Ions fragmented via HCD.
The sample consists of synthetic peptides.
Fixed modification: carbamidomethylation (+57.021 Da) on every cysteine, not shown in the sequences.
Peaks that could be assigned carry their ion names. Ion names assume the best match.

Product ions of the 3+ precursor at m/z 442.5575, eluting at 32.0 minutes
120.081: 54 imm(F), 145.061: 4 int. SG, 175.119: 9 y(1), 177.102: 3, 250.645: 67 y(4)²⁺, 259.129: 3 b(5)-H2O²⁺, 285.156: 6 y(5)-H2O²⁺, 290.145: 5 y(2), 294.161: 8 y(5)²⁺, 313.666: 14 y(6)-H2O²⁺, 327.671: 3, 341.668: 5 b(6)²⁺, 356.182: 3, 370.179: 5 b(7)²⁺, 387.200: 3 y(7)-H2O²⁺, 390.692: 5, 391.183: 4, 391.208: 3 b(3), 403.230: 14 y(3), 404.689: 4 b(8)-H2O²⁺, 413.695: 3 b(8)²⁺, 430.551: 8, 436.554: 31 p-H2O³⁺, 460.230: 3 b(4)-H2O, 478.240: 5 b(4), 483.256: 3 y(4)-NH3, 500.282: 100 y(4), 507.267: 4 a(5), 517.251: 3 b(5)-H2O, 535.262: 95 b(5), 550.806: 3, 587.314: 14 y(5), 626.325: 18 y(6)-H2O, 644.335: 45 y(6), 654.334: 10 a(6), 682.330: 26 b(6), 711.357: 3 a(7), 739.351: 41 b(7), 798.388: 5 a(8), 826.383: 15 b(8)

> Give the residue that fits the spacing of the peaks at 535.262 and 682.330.
The observed gap, 147.068, agrees with the residue mass of phenylalanine (F), 147.068.

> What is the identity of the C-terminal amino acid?
R (arginine).

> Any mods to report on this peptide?
No, none to report.

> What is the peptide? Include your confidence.
RSFSGFGSPLDR
Confidence in the match: high

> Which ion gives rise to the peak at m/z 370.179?
Ion b(7)²⁺ is the peak at m/z 370.179: the first 7 residues (RSFSGFG), charge 2+.